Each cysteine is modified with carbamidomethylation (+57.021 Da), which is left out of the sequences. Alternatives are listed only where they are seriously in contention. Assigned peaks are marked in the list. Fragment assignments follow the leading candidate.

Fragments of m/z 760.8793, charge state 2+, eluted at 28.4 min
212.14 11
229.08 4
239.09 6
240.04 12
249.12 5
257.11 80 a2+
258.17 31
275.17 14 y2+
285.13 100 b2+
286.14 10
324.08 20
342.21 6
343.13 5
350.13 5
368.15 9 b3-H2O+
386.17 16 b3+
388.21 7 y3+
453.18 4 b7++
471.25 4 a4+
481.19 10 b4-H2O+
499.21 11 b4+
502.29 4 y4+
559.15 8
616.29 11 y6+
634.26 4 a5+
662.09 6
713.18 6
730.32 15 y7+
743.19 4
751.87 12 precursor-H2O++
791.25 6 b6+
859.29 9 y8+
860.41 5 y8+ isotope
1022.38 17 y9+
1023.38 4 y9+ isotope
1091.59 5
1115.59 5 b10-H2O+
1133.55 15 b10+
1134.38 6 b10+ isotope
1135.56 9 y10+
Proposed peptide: HFTIYENGGNIQK
Est. probability: 0.99
Monoisotopic mass: 1519.7419 Da
Explained intensity: 72%
Bond coverage: 9 of 12
Protein: Uncharacterized acetyltransferase YvcN (yvcN, O06977)
Organism: Bacillus subtilis

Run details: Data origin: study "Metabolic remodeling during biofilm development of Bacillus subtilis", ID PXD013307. The biological source of the sample is Bacillus subtilis subsp. subtilis NCIB 3610 = ATCC 6051 = DSM 10. Sample details: strain: NCIB 3610; material: pellicle biofilm cells; time: 32 h. The proteins had been digested by trypsin. Fragmentation by HCD. Fragment tolerance: 0.5 m/z.